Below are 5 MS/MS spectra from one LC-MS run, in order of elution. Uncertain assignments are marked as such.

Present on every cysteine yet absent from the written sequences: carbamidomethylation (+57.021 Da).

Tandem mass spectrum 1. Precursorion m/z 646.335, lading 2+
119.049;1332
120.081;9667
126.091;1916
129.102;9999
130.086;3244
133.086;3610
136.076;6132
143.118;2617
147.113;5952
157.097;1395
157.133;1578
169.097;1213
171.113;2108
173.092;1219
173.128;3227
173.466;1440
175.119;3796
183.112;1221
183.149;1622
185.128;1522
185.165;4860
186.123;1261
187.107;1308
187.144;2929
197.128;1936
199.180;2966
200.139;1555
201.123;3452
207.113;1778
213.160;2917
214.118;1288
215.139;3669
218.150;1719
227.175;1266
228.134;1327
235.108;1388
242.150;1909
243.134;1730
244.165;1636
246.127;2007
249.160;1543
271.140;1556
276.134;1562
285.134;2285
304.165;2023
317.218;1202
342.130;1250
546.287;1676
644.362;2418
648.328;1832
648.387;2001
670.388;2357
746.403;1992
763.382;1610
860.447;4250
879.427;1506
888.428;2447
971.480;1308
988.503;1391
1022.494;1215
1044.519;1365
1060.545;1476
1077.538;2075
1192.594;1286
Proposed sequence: unknown

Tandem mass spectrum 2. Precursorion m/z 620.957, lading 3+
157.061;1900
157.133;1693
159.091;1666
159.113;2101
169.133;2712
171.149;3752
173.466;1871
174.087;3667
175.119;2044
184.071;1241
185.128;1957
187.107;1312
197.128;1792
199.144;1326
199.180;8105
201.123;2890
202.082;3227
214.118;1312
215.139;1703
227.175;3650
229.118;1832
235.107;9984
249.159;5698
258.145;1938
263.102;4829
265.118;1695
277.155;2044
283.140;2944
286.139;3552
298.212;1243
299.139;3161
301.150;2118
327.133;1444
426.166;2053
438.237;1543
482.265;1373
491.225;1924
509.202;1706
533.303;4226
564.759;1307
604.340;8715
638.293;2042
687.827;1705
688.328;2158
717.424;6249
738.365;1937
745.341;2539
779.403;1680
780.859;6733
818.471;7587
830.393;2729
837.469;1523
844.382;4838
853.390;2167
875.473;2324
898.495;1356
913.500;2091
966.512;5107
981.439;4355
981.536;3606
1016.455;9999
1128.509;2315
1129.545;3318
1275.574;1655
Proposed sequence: no reliable match

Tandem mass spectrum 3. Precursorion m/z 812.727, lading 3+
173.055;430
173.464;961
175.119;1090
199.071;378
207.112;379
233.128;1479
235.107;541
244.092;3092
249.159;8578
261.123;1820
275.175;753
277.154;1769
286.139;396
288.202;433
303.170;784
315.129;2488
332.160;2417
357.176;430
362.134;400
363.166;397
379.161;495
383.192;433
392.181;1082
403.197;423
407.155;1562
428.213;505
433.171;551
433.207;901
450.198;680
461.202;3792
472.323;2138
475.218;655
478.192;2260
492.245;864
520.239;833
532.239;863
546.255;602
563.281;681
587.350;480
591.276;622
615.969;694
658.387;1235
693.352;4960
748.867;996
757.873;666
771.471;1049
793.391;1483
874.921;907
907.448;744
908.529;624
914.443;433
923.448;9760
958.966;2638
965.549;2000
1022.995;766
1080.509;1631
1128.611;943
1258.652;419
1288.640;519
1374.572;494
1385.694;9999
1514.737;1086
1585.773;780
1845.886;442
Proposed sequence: none found

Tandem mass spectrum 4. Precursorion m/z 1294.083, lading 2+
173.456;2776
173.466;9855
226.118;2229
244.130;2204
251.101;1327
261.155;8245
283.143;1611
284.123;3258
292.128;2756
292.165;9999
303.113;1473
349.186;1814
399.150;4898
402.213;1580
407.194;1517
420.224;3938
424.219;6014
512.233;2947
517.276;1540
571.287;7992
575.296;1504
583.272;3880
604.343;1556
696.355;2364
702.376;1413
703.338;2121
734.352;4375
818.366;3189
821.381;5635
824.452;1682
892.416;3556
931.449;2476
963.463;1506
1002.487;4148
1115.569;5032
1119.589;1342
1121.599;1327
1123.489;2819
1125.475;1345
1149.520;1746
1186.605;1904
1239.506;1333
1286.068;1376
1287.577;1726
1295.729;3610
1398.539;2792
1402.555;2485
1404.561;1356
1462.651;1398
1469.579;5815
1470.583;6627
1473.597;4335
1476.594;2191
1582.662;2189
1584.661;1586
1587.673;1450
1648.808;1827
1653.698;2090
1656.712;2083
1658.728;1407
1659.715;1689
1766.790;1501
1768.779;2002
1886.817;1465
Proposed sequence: AGYKPGEDIAIACDCAASYFYNK via the M+3 peak (confident, 99%)
Theoretical neutral mass: 2583.1410 Da
Share of listed intensity explained: 66%
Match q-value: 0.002
Peaks accounted for:
- 292.165: int. YK
- 261.155: y2
- 571.287: y4
- 1470.583: y12 isotope
- 424.219: y3
- 1469.579: y12
- 821.381: y6
- 1115.569: b11
- 399.150: int. PGED
- 734.352: y5
- 1002.487: b10
- 420.224: b4
- 583.272: int. PGEDIA
- 892.416: y7
- 284.123: int. PGE
- 818.366: b8
- 512.233: int. PGEDI
- 1123.489: y9
- 1398.539: y11
- 292.128: b3
- 931.449: b9
- 244.130: y2-NH3
- 1582.662: y13
- 703.338: b7
- 1653.698: y14
- 1186.605: b12
- 349.186: int. GYK
- 402.213: b4-H2O
- 517.276: b5
- 407.194: y3-NH3
- 963.463: y8
- 1766.790: y15
- 303.113: int. CAA
- 251.101: int. SY

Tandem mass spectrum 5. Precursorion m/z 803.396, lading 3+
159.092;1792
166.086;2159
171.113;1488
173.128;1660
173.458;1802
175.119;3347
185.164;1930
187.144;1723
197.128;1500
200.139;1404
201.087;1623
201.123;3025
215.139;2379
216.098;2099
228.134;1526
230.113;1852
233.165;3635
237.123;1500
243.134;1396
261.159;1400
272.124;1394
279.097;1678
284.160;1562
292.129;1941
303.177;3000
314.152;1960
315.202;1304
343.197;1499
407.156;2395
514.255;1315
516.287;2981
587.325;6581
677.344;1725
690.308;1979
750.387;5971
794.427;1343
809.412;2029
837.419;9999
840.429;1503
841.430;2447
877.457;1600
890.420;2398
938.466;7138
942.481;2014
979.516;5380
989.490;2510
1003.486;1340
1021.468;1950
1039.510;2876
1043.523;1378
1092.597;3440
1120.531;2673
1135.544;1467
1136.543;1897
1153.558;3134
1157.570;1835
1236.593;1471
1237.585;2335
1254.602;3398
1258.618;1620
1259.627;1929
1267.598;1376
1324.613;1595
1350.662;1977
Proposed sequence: AGYDTTVMTVITNTTSYANVQR via the M+2 peak (confident, 99%)
Theoretical neutral mass: 2405.1533 Da
Share of listed intensity explained: 54%
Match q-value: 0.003
Peaks accounted for:
- 837.419: y7
- 938.466: y8
- 587.325: y5
- 750.387: y6
- 1254.602: y11
- 175.119: y1
- 1153.558: y10
- 201.123: int. TV
- 303.177: y2
- 516.287: y4
- 1039.510: y9
- 407.156: b4
- 215.139: int. IT
- 1237.585: y11-NH3
- 216.098: int. TN
- 690.308: b7-H2O
- 1350.662: y12-NH3
- 1021.468: b10-H2O
- 292.129: b3
- 1136.543: y10-H2O isotope
- 187.144: int. IT-CO
- 279.097: int. YD
- 173.128: int. TV-CO
- 228.134: int. VQ
- 197.128: int. IT-H2O
- 1236.593: y11-H2O
- 1135.544: y10-H2O
- 200.139: int. VQ-CO

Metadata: enzyme=trypsin. For these measurements the instrument was Orbitrap Fusion and fragmentation was done by HCD.